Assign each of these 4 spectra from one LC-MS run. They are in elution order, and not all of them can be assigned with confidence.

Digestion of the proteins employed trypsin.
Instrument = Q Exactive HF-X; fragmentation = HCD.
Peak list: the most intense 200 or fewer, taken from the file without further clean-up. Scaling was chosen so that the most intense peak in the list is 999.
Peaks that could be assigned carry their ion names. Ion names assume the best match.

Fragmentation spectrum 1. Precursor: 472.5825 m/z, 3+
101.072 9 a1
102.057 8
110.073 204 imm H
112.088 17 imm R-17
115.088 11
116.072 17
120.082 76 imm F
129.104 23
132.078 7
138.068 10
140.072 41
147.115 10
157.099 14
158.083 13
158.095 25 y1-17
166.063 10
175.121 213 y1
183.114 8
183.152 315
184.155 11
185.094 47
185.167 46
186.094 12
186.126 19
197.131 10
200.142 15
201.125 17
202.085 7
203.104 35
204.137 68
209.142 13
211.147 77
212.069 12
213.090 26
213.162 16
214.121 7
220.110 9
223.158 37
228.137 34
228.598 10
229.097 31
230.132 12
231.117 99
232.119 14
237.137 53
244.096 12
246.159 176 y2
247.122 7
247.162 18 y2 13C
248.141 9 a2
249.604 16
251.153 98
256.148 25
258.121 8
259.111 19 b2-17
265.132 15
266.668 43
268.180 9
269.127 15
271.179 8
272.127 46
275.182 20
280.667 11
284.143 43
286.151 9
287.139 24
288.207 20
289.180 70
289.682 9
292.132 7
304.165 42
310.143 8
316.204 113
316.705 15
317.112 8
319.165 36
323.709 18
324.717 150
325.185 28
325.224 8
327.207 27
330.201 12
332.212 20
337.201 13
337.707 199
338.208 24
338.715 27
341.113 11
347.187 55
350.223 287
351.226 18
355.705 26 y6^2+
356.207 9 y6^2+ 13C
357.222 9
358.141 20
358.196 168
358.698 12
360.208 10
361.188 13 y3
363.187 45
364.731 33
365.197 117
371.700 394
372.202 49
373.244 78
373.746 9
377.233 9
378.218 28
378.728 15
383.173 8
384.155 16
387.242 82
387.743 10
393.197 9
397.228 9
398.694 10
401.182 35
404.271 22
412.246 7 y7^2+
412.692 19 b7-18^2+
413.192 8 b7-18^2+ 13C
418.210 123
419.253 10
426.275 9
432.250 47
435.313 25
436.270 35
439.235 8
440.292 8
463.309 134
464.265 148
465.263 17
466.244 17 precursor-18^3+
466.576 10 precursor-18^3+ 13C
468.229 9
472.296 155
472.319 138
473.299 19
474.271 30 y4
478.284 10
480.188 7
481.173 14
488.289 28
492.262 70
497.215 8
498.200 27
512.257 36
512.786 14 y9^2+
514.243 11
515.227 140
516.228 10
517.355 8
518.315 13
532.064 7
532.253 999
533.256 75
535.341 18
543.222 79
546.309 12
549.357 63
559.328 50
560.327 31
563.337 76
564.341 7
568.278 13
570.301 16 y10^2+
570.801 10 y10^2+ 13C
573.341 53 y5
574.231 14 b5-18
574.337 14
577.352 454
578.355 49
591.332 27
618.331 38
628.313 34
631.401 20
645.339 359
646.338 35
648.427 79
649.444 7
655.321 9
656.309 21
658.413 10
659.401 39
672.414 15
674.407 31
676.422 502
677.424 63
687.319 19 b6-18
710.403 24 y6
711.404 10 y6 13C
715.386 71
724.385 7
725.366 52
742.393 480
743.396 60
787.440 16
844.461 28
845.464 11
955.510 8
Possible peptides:
1. QFDSNLHVIDAR picked at isotope +1, probability 0.65
2. something else, probability 0.35
Measured neutral mass: 1414.726 Da (M+1 peak)

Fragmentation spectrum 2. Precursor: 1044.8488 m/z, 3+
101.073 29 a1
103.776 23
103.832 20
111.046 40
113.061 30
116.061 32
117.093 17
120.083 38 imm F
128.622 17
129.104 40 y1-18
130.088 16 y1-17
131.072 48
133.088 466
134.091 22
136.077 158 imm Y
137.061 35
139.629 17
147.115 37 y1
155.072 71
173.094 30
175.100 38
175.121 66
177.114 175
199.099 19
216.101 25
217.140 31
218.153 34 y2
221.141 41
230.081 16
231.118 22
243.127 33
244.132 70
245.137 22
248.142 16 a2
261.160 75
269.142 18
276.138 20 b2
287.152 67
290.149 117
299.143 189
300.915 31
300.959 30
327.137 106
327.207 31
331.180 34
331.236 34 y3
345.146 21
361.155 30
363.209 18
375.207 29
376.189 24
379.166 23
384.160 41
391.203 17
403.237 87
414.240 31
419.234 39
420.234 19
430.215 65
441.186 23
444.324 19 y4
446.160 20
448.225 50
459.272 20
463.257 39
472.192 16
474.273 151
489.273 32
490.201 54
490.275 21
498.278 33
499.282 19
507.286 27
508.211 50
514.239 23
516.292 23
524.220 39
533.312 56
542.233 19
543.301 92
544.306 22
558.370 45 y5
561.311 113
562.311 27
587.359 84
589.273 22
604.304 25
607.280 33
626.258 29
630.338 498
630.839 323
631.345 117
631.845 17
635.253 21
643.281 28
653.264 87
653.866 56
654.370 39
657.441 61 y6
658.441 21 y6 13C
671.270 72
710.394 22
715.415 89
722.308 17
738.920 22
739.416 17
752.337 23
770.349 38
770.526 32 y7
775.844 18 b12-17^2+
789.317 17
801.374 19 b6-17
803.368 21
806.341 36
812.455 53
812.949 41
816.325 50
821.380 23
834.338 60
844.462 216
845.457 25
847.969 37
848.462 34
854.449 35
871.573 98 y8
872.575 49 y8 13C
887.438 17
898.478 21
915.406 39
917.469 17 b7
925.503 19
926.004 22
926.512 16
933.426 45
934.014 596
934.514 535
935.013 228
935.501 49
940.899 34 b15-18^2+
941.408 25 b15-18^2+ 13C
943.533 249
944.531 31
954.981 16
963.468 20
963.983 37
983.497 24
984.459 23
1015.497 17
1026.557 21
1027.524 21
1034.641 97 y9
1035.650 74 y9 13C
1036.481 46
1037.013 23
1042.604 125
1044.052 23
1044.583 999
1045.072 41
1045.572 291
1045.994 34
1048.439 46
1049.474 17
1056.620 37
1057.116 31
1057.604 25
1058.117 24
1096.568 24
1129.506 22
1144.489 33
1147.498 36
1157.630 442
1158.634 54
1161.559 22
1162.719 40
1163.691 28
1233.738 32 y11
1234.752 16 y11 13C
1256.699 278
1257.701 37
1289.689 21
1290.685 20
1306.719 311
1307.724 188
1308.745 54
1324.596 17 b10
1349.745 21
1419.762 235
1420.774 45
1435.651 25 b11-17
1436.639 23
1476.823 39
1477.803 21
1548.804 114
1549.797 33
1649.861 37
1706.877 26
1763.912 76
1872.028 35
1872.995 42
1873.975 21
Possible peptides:
1. QFEYLHVDEYQDTN(deam)DAQYTIVNLLAK picked at isotope +1, probability 0.45
2. Q(deam)FEYLHVDEYQDTNDAQYTIVNLLAK picked at isotope +1, probability 0.20
3. QFEYLHVDEYQ(deam)DTNDAQYTIVNLLAK picked at isotope +1, probability 0.15
4. QFEYLHVDEYQDTNDAQYTIVNLLAK picked at isotope +2, probability 0.10
5. something else, probability 0.10
Either deamidation, or the instrument picked a heavier isotope.
Measured neutral mass: 3131.525 Da (M+1 peak)

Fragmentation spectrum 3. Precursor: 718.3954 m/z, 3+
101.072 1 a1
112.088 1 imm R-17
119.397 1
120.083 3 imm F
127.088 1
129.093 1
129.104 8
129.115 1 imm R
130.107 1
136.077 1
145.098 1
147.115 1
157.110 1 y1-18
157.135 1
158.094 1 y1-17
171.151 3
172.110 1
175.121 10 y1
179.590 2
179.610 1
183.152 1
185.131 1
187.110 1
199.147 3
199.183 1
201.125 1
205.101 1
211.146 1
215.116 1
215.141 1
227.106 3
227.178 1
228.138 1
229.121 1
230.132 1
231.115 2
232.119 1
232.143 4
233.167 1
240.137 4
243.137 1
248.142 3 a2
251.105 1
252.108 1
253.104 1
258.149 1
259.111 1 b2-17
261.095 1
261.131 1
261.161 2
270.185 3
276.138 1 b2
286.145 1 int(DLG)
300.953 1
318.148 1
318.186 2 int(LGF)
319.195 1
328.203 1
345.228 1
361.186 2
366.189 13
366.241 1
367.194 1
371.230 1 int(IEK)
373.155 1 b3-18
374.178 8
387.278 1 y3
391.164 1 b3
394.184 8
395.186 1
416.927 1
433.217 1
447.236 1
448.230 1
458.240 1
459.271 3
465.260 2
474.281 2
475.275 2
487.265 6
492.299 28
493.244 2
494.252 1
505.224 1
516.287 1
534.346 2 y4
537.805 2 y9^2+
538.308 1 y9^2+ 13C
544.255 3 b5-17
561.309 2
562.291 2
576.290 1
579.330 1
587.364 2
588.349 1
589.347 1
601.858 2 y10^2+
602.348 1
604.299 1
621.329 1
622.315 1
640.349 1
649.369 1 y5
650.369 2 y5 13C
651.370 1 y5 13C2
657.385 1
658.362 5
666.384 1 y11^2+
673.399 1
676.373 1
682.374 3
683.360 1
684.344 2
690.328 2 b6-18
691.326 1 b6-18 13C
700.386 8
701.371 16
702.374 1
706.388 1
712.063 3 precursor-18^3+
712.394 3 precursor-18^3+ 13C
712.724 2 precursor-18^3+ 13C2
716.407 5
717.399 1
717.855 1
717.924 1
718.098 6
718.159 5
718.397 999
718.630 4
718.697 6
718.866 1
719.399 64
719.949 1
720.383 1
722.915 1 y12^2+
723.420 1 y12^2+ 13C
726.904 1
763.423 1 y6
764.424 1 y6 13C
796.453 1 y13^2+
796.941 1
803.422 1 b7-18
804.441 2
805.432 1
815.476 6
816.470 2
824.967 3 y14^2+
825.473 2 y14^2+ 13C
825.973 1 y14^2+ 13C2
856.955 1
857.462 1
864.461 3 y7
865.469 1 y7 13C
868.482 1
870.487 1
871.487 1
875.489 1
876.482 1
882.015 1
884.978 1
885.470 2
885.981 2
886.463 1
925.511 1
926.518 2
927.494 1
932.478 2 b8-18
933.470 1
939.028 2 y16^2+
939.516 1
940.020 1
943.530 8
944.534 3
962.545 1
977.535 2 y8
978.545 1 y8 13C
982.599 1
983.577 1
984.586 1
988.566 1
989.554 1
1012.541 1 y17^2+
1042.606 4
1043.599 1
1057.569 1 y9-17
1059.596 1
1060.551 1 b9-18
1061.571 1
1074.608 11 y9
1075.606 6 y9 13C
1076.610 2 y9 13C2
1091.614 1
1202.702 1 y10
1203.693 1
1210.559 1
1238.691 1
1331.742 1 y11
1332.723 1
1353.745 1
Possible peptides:
1. QFDLGFIEKPITNDFIVR picked at isotope +1, probability 0.99
Bond coverage: 16 of 17 | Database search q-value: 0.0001 | Measured neutral mass: 2152.164 Da (M+1 peak)

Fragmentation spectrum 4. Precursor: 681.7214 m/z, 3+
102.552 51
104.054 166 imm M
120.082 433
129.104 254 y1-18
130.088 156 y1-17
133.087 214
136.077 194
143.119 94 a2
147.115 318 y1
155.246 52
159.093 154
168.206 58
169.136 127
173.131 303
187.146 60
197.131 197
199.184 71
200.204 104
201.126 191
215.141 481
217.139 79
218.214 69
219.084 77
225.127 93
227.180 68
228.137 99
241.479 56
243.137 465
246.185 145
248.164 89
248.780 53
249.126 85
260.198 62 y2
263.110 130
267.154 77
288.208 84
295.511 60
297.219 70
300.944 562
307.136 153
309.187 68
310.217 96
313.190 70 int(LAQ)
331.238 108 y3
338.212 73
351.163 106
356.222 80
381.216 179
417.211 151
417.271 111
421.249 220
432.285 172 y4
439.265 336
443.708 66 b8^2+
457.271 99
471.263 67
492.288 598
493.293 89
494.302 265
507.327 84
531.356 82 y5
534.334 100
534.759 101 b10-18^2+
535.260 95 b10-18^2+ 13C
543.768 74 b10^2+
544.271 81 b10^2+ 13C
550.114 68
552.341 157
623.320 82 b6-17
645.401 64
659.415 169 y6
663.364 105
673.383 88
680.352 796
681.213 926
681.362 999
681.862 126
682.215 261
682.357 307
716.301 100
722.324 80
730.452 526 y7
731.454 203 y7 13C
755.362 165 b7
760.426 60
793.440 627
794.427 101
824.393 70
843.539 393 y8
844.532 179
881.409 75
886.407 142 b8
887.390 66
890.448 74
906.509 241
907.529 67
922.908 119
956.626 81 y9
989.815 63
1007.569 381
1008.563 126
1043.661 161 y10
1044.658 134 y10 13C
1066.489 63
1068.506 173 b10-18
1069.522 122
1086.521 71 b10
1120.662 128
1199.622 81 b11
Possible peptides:
1. GIKDEPDMLSILAQVTAIK picked at isotope +1, probability 0.99
Bond coverage: 12 of 18 | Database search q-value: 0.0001 | Protein: ATP-dependent helicase/nuclease subunit A (addA, A0A9Q3SWN8) | Measured neutral mass: 2042.142 Da (M+1 peak)